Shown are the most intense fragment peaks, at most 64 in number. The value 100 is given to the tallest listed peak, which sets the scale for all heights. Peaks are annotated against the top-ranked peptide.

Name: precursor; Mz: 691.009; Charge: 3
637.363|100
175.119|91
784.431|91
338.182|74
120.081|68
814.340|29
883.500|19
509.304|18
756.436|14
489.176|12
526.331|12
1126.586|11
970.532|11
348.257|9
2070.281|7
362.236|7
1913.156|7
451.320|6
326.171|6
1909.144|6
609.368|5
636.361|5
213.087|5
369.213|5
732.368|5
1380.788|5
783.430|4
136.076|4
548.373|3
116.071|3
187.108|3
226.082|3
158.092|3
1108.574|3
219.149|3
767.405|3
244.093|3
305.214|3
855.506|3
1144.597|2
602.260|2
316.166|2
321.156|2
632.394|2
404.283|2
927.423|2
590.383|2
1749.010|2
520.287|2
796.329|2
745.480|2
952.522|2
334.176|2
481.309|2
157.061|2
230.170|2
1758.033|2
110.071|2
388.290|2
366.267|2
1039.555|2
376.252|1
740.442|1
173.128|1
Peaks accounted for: 175.12: y1, 338.18: y2, 489.18: y3, 602.26: y4, 814.34: y6, 927.42: y7, 362.24: b1, 509.30: b2, 637.36: b3, 784.43: b4, 883.50: b5, 970.53: b6, 1144.60: b8, 158.09: y1-17, 321.16: y2-17, 796.33: y6-18, 767.41: b4-17, 952.52: b6-18, 1039.56: b7-18, 1126.59: b8-18, 481.31: a2, 609.37: a3, 756.44: a4, 855.51: a5, 187.11: int VS, 213.09: int PD, 316.17: int FVS-18, 326.17: int LPD, 334.18: int FVS, 120.08: imm(F), 136.08: imm(Y), 305.21: intact tag
Best hit: (+304.21)-GFQFVSSSLPDIC(+47.98)YR - probable
Bonds covered: 12 of 14; Stretches of unproven order: P10-D11

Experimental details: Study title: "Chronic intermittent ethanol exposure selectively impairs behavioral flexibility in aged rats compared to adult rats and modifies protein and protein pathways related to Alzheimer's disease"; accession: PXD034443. Species sampled: Rattus norvegicus. Conditions of this sample: material: hippocampus; time: aged (70 weeks old at start); tmt mix: ethanol gavage and water gavage rats; fraction: 7. Digested with trypsin. Spectra were acquired on Q Exactive HF.